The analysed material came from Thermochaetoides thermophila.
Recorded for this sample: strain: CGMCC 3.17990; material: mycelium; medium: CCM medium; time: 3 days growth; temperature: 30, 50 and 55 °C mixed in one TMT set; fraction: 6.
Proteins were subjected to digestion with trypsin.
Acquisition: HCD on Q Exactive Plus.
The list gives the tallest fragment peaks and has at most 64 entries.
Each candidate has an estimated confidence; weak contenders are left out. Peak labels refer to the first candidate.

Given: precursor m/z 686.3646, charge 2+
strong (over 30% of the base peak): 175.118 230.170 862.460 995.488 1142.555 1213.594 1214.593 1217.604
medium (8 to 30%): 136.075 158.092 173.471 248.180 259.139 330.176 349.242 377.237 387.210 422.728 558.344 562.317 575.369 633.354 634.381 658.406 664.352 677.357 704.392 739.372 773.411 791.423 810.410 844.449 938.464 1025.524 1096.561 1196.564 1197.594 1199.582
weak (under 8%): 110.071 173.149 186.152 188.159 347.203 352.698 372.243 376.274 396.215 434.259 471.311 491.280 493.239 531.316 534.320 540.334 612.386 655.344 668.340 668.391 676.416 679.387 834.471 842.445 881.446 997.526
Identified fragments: 136.075 is Y immonium | 158.092 is y1-NH3 | 175.118 is y1 | 230.170 is cleaved tag | 259.139 is y2-NH3 | 330.176 is y3-NH3 | 347.203 is y3 | 349.242 is a1 | 377.237 is b1 | 434.259 is b2 | 491.280 is b3 | 493.239 is y4-NH3 | 534.320 is a4 | 562.317 is b4 | 633.354 is b5 | 668.340 is y6 | 677.357 is parent-H2O 2+ | 704.392 is b6 | 739.372 is y7 | 773.411 is b7-H2O | 791.423 is b7 | 810.410 is y8 | 834.471 is a8 | 844.449 is b8-H2O | 862.460 is b8 | 881.446 is y9 | 938.464 is y10 | 995.488 is y11 | 997.526 is a9 | 1025.524 is b9 | 1096.561 is b10
Interpretation: (tmt)-FGGAAASAYATR
Confidence: 99%
Modified residues: a TMT 6/10/11-plex tag on the N-terminus | Molecular formula: C58[13C]4H95N16[15N]O18 | Precursor mass error: +0.1 ppm | Cleavages seen: 11 of 11 | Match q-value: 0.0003 | Protein match: Putative pab1-binding protein (CTHT_0061050, G0SF74) | Protein positions: 284-295 | Measured neutral mass: 1370.715 Da | Stretches of unproven order: none